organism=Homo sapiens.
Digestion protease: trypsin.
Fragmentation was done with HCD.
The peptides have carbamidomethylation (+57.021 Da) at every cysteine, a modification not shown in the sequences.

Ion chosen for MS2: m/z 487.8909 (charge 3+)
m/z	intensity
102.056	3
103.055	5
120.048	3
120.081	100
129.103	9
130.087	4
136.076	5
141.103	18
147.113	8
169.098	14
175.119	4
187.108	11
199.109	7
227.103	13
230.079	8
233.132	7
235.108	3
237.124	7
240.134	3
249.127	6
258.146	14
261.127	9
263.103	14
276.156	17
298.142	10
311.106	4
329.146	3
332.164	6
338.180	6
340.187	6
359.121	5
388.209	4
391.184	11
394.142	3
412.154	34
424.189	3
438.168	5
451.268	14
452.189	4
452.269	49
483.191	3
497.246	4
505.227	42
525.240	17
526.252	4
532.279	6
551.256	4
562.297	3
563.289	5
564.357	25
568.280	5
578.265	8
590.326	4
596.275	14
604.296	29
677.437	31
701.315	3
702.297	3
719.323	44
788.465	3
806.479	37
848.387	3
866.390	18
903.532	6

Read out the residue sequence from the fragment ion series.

The uncharged mass of the precursor at m/z 487.8909 (3+) is 1460.651 Da.

y series, C-terminal end first, starting from the mass of water plus a proton (19.018):
y1 147.113: +128.095 = K
y2 276.156: +129.043 = E
y3 391.184: +115.028 = D
y4 505.227: +114.043 = N
y5 604.296: +99.069 = V
y6 719.323: +115.027 = D
y7 866.390: +147.067 = F
End of the y ladder to MH+: 595.27 = a gap that this step does not resolve

The b ladder begins at 1.007 (a proton) and is read from the N-terminus:
b(n) 412.154: +411.147 = a gap that this step does not resolve
b(n) 525.240: +113.086 = L/I
b(n) 596.275: +71.035 = A

Reading, N- to C-terminus: {411.147}LAFDVNDEK (unresolved stretches are given as masses). Read L as L or I.

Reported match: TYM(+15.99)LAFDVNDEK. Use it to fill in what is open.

- TYM(+15.99): calculated 411.146, observed 411.147
Peptide mass: 1460.649 Da (calculated).

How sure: firm
Peak identities: 147.113 -> y1, 276.156 -> y2, 391.184 -> y3, 505.227 -> y4, 604.296 -> y5, 719.323 -> y6, 866.390 -> y7, 412.154 -> b3, 525.240 -> b4, 596.275 -> b5, 129.103 -> y1-H2O, 130.087 -> y1-NH3, 258.146 -> y2-H2O, 701.315 -> y6-H2O, 702.297 -> y6-NH3, 848.387 -> y7-H2O, 394.142 -> b3-H2O, 532.279 -> b5-CH4SO, 578.265 -> b5-H2O, 237.124 -> a2, 497.246 -> a4, 568.280 -> a5, 230.079 -> int(ND), 233.132 -> int(M(+15.99)L-CO), 235.108 -> int(FD-CO), 261.127 -> int(M(+15.99)L), 263.103 -> int(FD), 311.106 -> int(YM(+15.99)), 329.146 -> int(DVN), 332.164 -> int(M(+15.99)LA), 359.121 -> int(NDE), 424.189 -> int(YM(+15.99)L), 102.056 -> imm. E, 120.081 -> imm. F, 136.076 -> imm. Y